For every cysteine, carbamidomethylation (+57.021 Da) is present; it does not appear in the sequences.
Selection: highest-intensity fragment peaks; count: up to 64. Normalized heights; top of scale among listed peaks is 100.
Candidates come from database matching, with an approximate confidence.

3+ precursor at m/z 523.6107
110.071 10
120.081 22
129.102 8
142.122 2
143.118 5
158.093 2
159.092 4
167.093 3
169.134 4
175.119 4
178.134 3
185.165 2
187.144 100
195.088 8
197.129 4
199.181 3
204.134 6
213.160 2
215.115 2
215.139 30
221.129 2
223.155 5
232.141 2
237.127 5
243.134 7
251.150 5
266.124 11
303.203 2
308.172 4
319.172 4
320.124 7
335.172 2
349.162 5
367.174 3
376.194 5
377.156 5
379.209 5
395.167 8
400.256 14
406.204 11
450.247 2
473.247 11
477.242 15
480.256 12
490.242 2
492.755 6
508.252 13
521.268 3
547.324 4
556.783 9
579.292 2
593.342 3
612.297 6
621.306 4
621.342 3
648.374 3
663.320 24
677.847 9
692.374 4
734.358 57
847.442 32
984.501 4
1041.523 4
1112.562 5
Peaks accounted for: 175.119 -> y1 +R | 232.141 -> y2 +G | 319.172 -> y3 +S | 406.204 -> y4 +S | 477.242 -> y5 +A | 663.320 -> y6 +W | 734.358 -> y7 +A | 847.442 -> y8 +I | 984.501 -> y9 +H | 492.755 -> y9 2+ | 1041.523 -> y10 +G | 521.268 -> y10 2+ | 1112.562 -> y11 +A | 556.783 -> y11 2+ | 621.306 -> y12 2+ +E | 677.847 -> y13 2+ +L | 215.139 -> b2 +TL | 158.093 -> y1-NH3 | 215.115 -> y2-NH3 | 612.297 -> y12-H2O 2+ | 197.129 -> b2-H2O | 187.144 -> a2 | 167.093 -> internal-GH-CO | 195.088 -> internal-GH | 223.155 -> internal-HI-CO | 243.134 -> internal-LE | 251.150 -> internal-HI | 266.124 -> internal-AGH | 308.172 -> internal-GHI | 379.209 -> internal-AGHI | 395.167 -> internal-EAGH | 110.071 -> Imm-H | 159.092 -> Imm-W
Call: TLLEAGHIAWASSGR
Reliability: confident, 99%
PTMs: none
Elemental formula: C69H109N21O21
Monoisotopic mass: 1567.8107 Da
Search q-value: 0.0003
Precursor neutral mass: 1567.810 Da
Order not shown by the fragments: T1-L2

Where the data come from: For digestion, trypsin was used. The peptides were measured on Q Exactive.